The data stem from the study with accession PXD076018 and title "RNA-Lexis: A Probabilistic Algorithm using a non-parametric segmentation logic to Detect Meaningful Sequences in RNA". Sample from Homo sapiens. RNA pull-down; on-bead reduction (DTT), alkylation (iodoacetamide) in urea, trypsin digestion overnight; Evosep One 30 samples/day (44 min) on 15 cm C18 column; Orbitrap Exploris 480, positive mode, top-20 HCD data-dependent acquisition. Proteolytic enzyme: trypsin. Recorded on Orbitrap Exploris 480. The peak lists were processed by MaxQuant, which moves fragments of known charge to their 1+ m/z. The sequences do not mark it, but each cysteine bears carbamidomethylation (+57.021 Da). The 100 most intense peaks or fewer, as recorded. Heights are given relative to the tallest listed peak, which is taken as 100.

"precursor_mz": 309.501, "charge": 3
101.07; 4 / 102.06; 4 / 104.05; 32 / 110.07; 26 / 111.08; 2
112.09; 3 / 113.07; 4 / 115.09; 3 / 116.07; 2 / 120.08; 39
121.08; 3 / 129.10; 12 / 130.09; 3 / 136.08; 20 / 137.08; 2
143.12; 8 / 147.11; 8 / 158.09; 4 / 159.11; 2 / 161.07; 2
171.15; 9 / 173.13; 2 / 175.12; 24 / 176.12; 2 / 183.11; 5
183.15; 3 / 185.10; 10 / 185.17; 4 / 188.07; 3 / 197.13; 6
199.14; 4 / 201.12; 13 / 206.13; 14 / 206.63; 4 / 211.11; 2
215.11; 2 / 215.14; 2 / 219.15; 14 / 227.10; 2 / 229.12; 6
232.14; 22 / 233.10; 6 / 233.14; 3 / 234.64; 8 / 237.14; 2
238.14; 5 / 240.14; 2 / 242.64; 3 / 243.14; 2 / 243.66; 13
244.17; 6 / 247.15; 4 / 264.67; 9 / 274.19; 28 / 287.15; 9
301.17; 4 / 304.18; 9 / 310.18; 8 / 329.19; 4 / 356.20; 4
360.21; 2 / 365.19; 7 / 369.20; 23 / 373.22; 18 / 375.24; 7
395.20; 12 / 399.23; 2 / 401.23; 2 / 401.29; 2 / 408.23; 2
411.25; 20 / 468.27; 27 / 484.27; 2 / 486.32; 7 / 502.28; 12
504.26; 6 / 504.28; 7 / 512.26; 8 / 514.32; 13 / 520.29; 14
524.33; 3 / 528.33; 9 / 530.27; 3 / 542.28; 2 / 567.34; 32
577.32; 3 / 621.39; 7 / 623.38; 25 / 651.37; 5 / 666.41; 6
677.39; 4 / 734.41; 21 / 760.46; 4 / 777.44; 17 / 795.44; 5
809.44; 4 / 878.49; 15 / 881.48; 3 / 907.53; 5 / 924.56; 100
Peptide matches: {"MEVVVHGR": "almost certain"}
Mods: none
Formula: C39H67N13O11S
Calculated mass: 925.4804 Da
Share of listed intensity explained: 28%
Backbone bonds with an ion: 7 of 7
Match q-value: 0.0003
From protein: Gamma-interferon-inducible protein 16 (IFI16, Q16666)
Precursor neutral mass: 925.481 Da
Annotation: 102.06 imm(E); 104.05 imm(M); 110.07 imm(H); 111.08 imm(H) iso1; 112.09 imm(R-NH3); 158.09 y1-NH3+; 175.12 y1+; 176.12 y1+ iso1; 185.10 y3++; 215.11 y2-NH3+; 232.14 y2+; 233.10 a2+; 233.14 y2+ iso1; 234.64 y4++; 369.20 y3+; 468.27 y4+; 567.34 y5+; 666.41 y6+; 777.44 y7-H2O+; 795.44 y7+